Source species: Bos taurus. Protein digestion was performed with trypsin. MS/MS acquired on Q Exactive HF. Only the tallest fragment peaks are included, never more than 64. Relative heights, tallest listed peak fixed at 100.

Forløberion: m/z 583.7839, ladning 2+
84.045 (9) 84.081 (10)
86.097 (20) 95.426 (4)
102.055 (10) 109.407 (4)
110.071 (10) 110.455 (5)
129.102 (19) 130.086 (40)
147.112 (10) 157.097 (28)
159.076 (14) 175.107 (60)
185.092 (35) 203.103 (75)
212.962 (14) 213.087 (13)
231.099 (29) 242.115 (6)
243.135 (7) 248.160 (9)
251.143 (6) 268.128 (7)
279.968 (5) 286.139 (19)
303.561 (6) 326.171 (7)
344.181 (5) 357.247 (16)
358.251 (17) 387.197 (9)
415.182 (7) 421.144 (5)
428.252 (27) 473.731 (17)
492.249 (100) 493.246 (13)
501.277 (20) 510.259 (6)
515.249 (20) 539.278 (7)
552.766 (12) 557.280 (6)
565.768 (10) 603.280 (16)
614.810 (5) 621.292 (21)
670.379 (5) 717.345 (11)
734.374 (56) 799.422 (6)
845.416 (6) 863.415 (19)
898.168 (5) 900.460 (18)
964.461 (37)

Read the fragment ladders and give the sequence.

The precursor has m/z 583.7839 and charge 2+, which gives a neutral mass of 1165.553 Da.

The y ladder begins at 19.018 (water plus a proton) and is read from the C-terminus:
y1 147.112: +128.094 = K
y2 248.160: +101.048 = T
y4 492.249: +244.089 = possibly D + E, or M(+15.99) + P
y5 621.292: +129.043 = E
y6 734.374: +113.082 = L/I
y7 863.415: +129.041 = E
y8 964.461: +101.046 = T
MH+ exceeds the last y ion by 202.10, corresponding to tentatively T + T

Reading, N- to C-terminus: <gap 202.10>TELE<gap 244.089>TK (unresolved stretches are given as masses). Leu and Ile weigh the same, so both are written L.

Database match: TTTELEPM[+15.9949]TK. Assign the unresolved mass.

202.10 Da is TT, whose residues add up to 202.095.
244.089 Da is PM[+15.9949], whose residues add up to 244.088.
Total: 1165.554 Da calculated, 1165.553 Da from the precursor.

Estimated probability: 0.99
Peak assignments: y1 = 147.112, y2 = 248.160, y4 = 492.249, y5 = 621.292, y6 = 734.374, y7 = 863.415, y8 = 964.461, b2 = 203.103, y1-18 = 129.102, y1-17 = 130.086, y4-64 = 428.252, y5-18 = 603.280, y6-64 = 670.379, y6-17 = 717.345, y7-64 = 799.422, y7-18 = 845.416, y8-18(2+) = 473.731, b2-18 = 185.092, b3-18 = 286.139, b4-18 = 415.182, a2 = 175.107, int. TE-18 = 213.087, int. TE = 231.099, int. EL = 243.135, int. TEL-18 = 326.171, int. TEL = 344.181, immonium E-18 = 84.045, immonium K-17 = 84.081, immonium L/I = 86.097, immonium E = 102.055